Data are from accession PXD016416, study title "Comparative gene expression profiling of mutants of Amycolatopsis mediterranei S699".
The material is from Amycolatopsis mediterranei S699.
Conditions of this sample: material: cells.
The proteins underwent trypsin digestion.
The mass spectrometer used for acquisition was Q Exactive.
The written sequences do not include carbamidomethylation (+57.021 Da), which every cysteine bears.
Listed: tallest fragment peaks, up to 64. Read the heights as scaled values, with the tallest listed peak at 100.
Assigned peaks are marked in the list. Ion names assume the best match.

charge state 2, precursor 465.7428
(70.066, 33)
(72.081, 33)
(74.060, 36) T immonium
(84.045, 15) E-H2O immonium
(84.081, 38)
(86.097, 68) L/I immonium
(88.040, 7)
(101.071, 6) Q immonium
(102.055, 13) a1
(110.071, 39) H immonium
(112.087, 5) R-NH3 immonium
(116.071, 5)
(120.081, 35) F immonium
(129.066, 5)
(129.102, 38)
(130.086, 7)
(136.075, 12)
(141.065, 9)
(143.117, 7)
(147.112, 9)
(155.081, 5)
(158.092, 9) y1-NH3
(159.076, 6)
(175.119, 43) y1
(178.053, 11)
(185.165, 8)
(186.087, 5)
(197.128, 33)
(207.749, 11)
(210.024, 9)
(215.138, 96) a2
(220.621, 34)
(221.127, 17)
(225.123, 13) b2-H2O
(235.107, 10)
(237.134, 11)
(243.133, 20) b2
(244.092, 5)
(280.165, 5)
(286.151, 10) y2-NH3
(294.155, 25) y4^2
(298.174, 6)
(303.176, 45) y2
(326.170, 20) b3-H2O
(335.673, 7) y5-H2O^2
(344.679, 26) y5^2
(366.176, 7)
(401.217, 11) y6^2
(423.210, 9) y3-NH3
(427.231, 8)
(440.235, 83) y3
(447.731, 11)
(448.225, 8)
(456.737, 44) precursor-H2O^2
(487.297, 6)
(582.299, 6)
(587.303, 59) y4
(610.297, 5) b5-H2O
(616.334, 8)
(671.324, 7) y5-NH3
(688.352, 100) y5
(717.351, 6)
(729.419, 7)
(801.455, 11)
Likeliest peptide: ELTFHQR
ID confidence: secure
Other candidates: none close
Molecular formula: C41H63N13O12
Monoisotopic mass: 929.4719 Da
Error: -0.9 ppm
Intensity explained: 65%
From protein: Bifunctional aldehyde dehydrogenase/enoyl-CoA hydratase (RAM_07940, A0A9R0U6Z7)
Residues: 58-64